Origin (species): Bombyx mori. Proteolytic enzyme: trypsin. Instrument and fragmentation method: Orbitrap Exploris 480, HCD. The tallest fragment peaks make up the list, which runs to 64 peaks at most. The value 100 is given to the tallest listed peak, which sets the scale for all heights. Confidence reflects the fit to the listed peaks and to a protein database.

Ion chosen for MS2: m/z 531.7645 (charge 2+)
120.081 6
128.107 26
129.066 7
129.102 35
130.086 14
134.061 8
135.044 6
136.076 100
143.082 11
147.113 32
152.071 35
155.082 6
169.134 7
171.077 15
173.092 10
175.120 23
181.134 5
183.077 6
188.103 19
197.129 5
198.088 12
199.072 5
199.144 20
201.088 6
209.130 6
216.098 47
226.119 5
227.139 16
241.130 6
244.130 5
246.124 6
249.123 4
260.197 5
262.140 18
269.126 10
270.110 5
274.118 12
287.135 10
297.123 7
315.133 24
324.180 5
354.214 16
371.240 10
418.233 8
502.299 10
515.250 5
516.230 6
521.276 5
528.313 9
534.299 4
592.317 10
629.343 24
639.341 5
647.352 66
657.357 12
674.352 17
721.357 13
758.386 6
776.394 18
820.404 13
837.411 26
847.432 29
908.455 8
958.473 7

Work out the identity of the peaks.
y1 at 175.12; y3 at 371.24; y4 at 534.30; y5 at 647.35; y5^2+ at 324.18; y6 at 776.39; y7 at 847.43; b2 at 216.10; b3 at 287.14; y3-17 at 354.21; y6-18 at 758.39; b2-18 at 198.09; b2-17 at 199.07; b3-18 at 269.13; b3-17 at 270.11; a2 at 188.10; int(TA-18) at 155.08; int(PV-28) at 169.13; int(TA) at 173.09; int(AE-18) at 183.08; int(PV) at 197.13; int(AE) at 201.09; imm. Y at 136.08

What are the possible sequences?
NTAEP(ox)YPVR (confidence 90%)

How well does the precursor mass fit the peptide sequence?
m/z (calc) = 531.7644; error = +0.3 ppm.

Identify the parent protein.
Vitellogenin (VG, Q27309), residues 696 to 704 (shared; other genes: 1).